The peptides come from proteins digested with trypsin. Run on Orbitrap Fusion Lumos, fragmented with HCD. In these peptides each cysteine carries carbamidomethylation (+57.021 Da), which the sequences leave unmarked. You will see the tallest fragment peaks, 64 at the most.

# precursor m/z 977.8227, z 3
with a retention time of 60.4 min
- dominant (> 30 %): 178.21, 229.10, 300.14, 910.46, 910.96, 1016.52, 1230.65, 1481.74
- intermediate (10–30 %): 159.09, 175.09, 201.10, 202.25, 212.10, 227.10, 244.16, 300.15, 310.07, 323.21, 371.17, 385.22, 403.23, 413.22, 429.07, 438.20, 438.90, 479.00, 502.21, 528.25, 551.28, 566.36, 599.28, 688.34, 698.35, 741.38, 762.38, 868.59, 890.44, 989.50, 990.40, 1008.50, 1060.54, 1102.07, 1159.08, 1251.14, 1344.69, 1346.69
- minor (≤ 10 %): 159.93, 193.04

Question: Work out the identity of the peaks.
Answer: 403.23 y3 +EVR, 762.38 y6 +MID, 890.44 y7 +Q, 989.50 y8 +V, 1060.54 y9 +A, 1230.65 y11 +GL, 1344.69 y12 +N, 1481.74 y13 +H, 741.38 y13^2+, 910.96 y16^2+ +PEI, 1016.52 y18^2+ +PN, 1159.08 y21^2+ +DAV, 1251.14 y23^2+ +AI, 910.46 y25^3+ +PM, 300.14 b3 +AMP, 502.21 b5 +MA, 175.09 a2, 201.10 int(MP-CO), 212.10 int(PN), 227.10 int(PE), 229.10 int(MP), 300.15 int(AID), 413.22 int(PMAI), 438.20 int(PNPE), 528.25 int(PMAID), 551.28 int(PNPEI), 599.28 int(PMAIDA), 688.34 int(PNPEIH)

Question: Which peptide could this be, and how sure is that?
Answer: AMPMAIDAVPNPEIHNGLAVQMIDEVR - very high, 99%